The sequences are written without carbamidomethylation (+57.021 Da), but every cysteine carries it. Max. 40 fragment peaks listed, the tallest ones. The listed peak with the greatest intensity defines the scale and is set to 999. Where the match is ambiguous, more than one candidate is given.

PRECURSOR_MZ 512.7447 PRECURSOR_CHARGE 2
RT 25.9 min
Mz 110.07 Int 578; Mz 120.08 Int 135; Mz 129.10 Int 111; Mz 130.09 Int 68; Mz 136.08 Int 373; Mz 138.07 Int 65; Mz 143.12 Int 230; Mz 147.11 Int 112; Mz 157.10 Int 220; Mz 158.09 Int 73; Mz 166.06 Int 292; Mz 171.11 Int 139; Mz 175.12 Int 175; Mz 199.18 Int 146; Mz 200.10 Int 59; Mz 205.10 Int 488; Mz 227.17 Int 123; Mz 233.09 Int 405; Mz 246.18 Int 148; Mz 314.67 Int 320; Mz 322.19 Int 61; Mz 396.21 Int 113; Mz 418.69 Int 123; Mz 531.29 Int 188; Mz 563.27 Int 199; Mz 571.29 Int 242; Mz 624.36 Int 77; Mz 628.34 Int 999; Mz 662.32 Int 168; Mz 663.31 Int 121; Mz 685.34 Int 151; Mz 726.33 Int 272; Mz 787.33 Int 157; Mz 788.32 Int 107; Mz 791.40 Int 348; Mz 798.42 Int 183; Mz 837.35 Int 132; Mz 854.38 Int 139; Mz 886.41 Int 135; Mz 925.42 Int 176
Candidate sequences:
  VAQYSDDVK (90%)
Elemental formula: C44H69N11O17 | Calculated monoisotopic mass: 1023.4873 Da | Explained intensity: 27% | Bonds covered: 6 of 8 | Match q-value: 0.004 | Source protein: Collagen alpha-3(VI) chain (COL6A3, P12111) | Taxon: Homo sapiens | Neutral mass: 1023.475 Da | Cleavage: one end was not made by the enzyme | Stretches of unproven order: S5-D7
Marked peaks: imm. Y 136.08, y6 726.33, a2 143.12, y5 563.27, y8 925.42, y2 246.18, b2 171.11, y7 854.38, y7-NH3 837.35, y7-H2O^2 418.69, y1 147.11, y1-H2O 129.10, y1-NH3 130.09

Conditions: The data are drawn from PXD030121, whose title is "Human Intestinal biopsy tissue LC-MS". The sample comes from Homo sapiens. The peptides come from proteins digested with trypsin. Spectra were recorded on Orbitrap Exploris 480 using HCD fragmentation.